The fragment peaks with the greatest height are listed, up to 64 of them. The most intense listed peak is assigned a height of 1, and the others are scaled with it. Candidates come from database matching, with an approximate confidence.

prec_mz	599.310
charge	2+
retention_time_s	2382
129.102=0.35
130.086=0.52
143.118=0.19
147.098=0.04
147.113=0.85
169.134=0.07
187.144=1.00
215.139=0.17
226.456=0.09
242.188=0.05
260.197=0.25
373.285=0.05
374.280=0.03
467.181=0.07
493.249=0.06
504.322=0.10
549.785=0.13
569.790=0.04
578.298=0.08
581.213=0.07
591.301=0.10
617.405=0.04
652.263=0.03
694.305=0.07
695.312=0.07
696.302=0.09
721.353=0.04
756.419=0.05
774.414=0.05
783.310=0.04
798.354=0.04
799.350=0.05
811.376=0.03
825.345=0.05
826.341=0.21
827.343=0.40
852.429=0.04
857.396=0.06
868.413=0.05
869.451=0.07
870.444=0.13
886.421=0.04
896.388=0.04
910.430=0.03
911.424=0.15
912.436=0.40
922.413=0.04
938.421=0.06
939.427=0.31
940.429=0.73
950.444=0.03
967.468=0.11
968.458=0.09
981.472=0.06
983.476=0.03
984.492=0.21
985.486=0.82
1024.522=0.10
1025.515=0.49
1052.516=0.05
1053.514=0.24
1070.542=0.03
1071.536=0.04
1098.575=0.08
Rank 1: TLDNDIMLIK, carrying a sodium ion in place of a proton (+21.982 Da) at an undetermined site
Conf.: probable
Alternative assignments: none found
What each peak is: y1-18 129.10, y1-17 130.09, y1 147.11, a2 187.14, b2 215.14, y2-18 242.19, y2 260.20, y3 373.29, y4 504.32, b5 581.21, y5 617.41, b6 694.31, b7 825.35, a8 910.43, b8 938.42, y8 983.48

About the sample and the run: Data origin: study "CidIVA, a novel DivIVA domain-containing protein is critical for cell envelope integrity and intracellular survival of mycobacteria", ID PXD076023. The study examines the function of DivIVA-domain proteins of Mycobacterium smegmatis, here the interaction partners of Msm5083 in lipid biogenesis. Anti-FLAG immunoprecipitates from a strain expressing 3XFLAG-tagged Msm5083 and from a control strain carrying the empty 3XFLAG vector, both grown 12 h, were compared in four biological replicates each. FLAG immunoprecipitation from cell lysates; reduction with TCEP, alkylation with iodoacetamide, trypsin digestion 16 h at 37 °C, C18 cleanup; LC-MS/MS on Orbitrap, Proteome Discoverer results. The sample: organism: Mycobacterium smegmatis; material: cell lysate immunoprecipitate; treatment: anti-FLAG pull-down; time: 12 h growth. Protease: trypsin. Instrument used: orbitrap. Fragmentation used: HCD.